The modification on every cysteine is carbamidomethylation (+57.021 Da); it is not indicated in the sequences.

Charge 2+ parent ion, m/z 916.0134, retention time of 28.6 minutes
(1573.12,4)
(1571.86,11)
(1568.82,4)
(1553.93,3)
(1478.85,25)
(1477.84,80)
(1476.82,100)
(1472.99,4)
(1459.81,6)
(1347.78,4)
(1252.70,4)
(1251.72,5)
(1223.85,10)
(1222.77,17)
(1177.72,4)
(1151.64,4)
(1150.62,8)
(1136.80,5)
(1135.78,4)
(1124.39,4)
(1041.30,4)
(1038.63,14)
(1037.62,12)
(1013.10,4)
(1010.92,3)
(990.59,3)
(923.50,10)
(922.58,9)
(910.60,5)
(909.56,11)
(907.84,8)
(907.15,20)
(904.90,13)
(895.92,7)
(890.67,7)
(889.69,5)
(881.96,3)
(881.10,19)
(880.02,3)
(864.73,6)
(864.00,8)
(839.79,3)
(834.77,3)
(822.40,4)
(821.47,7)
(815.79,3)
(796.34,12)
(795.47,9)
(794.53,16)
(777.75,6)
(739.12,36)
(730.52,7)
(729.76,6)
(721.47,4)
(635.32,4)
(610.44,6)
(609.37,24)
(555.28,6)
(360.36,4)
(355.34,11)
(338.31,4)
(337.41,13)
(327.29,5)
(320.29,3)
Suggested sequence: KLIPQTIDTPDYSVLK (weak); alternatively KLIPQTLDTPDYSVLK (weak)
Neutral mass: 1830.012 Da
Fragment annotation for the leading candidate: y5+ = 609.37, y7+ = 821.47, y8+ = 922.58, y9+ = 1037.62, y10+ = 1150.62, y11+ = 1251.72, y13+ = 1476.82, y13++ = 739.12, b3+ = 355.34, b7+ = 794.53, b8+ = 909.56, b11+ = 1222.77, b14+ = 1571.86, y13-NH3+ = 1459.81, b3-H2O+ = 337.41, b14-H2O+ = 1553.93, a3+ = 327.29, precursor-H2O++ = 907.15, y5+ isotope = 610.44, y7+ isotope = 822.40, b8+ isotope = 910.60, y10+ isotope = 1151.64, b11+ isotope = 1223.85, y11+ isotope = 1252.70, y13+ isotope = 1477.84

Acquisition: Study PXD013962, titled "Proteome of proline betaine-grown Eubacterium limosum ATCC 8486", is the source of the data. Source organism: Eubacterium limosum. Sample details: strain: ATCC 8486; material: cells; medium: defined medium with 50 mM proline betaine; treatment: growth substrate proline betaine. Protein cleavage by trypsin. Note that the instrument was Orbitrap Fusion. The fragment scans are low resolution (about ±0.5 m/z).